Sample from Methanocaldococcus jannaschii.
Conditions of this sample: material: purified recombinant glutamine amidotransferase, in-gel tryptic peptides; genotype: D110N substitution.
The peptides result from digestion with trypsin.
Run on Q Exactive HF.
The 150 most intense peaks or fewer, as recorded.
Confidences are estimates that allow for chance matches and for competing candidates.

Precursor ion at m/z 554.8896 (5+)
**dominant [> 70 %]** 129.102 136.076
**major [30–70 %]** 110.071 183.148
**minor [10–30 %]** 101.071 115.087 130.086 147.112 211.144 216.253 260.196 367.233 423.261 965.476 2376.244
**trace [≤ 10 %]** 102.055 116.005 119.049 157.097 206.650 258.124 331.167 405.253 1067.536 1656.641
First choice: TKPIYGVQFHPEVAHTEYGNEILK (prob. 0.60); something else (prob. 0.40)
Observed mass: 2769.412 Da
Peak assignments: 136.076 imm Y; 129.102 y1-H2O; 110.071 imm H; 183.148 int(PI-CO); 147.112 y1; 130.086 y1-NH3; 423.261 b4-NH3; 260.196 y2; 211.144 int(PI); 101.071 imm Q; 965.476 y8; 102.055 imm E; 157.097 int(GV)